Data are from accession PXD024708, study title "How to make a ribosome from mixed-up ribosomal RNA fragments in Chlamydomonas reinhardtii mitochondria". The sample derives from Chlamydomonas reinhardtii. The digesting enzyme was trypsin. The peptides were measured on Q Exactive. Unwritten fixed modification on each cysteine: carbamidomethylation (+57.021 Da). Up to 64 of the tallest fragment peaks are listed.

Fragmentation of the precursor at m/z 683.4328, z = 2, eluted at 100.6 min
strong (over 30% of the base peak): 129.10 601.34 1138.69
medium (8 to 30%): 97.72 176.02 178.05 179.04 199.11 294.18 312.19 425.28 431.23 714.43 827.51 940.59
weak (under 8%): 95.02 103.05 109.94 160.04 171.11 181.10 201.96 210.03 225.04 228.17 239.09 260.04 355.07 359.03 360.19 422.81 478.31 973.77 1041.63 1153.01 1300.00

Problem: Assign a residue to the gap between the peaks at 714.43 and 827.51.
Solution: Observed difference: 113.08. Matching residue: leucine or isoleucine (L/I). Residue mass: 113.08.

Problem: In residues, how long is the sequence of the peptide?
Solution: Length: 14 residues.

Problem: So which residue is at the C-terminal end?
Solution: Arginine, R.

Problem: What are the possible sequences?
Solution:
- VKPTILLGLAGAGR, confident, 99%

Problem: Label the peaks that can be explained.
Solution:
| m/z | ion |
|---|---|
| 1138.69 | y12 |
| 601.34 | y7 |
| 827.51 | y9 |
| 714.43 | y8 |
| 312.19 | int(PTI) |
| 294.18 | int(PTI-H2O) |
| 425.28 | int(PTIL) |
| 431.23 | y5 |
| 940.59 | y10 |
| 360.19 | y4 |
| 228.17 | b2 |
| 1041.63 | y11 |

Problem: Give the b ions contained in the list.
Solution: b2.